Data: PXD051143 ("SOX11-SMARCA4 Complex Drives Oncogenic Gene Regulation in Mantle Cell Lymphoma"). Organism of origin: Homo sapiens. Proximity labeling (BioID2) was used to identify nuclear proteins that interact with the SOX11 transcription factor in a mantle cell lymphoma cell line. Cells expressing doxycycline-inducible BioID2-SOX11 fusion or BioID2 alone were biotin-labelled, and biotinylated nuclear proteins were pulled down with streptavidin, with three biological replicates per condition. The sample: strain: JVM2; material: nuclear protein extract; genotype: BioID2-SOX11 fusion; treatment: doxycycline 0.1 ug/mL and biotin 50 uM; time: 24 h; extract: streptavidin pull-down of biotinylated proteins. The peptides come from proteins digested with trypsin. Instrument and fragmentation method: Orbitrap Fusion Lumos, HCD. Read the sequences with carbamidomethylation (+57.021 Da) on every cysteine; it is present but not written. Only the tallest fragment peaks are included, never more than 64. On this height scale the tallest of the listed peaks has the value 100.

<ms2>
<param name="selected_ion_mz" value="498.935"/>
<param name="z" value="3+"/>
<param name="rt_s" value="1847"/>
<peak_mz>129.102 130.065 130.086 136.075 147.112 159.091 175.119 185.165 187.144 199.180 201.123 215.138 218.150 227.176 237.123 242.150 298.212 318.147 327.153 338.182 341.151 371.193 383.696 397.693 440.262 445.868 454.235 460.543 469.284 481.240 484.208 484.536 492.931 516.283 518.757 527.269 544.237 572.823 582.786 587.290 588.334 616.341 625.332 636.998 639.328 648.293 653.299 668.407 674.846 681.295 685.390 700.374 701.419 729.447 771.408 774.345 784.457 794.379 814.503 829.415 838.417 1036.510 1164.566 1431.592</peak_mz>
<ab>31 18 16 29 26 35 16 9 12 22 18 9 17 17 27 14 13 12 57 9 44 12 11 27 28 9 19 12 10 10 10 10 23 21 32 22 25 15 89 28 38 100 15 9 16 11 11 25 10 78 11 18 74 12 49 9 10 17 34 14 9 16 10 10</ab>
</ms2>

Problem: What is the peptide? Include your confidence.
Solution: EREEHLLEQLAK
Estimated confidence: 98%

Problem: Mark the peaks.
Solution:
ion	m/z
y1	147.112
y2	218.150
y5	588.334
y6	701.419
y7	814.503
b4	544.237
b5	681.295
b5++	341.151
b6	794.379
b6++	397.693
b7++	454.235
b8	1036.510
b8++	518.757
b9	1164.566
b9++	582.786
b10++	639.328
b11++	674.846
y1-H2O	129.102
y1-NH3	130.086
y2-NH3	201.123
a5	653.299
prec-H2O+++	492.931
internal QL	242.150
internal LEQ	371.193
Likely interfering peptide: LLALSGPGGGR (2+, m/z 499.29): y1 175.119, b2 227.176, b3 298.212, y7 587.290, y8 700.374, y9 771.408